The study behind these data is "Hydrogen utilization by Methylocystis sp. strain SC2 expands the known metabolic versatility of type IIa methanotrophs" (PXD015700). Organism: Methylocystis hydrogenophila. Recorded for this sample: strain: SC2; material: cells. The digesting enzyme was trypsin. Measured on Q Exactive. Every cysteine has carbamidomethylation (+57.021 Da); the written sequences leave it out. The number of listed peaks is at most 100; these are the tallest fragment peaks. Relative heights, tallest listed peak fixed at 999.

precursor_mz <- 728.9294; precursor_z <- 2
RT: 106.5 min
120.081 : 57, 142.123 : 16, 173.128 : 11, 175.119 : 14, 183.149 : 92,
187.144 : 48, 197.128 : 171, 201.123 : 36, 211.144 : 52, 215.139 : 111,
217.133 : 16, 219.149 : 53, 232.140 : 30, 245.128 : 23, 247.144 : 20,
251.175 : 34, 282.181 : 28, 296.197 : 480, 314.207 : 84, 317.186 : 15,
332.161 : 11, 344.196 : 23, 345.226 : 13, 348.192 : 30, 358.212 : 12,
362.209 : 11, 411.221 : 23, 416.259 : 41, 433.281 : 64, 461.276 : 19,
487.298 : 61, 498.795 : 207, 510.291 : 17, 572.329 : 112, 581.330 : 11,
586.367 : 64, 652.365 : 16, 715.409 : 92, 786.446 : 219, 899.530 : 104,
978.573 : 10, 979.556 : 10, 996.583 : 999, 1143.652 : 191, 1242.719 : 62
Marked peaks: y1 +R 175.119 | y2 +G 232.140 | y3 +I 345.226 | y4 +A 416.259 | y5 +A 487.298 | y6 +V 586.367 | y7 +E 715.409 | y7++ 358.212 | y8 +A 786.446 | y9 +I 899.530 | y10 +P 996.583 | y10++ 498.795 | y11 +F 1143.652 | y11++ 572.329 | y12 +V 1242.719 | b2 +LT 215.139 | b3 +V 314.207 | b4 +F 461.276 | y10-H2O 978.573 | y10-NH3 979.556 | b2-H2O 197.128 | b3-H2O 296.197 | a2 187.144 | a4 433.281 | TV-CO internal 173.128 | PI-CO internal 183.149 | TV internal 201.123 | PI internal 211.144 | FP-CO internal 217.133 | VF-CO internal 219.149 | FP internal 245.128 | VF internal 247.144 | PIA internal 282.181 | VFP internal 344.196 | TVF internal 348.192 | PIAE internal 411.221 | PIAEV internal 510.291 | PIAEVA internal 581.330 | imm(F) 120.081
Peptide candidates:
1. LTVFPIAEVAAIGR - 99%
Monoisotopic mass: 1455.8449 Da
Precursor mass error: -0.5 ppm
Backbone bonds with an ion: 12 of 13
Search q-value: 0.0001
Measured neutral mass: 1455.844 Da
Order not shown by the fragments: L1-T2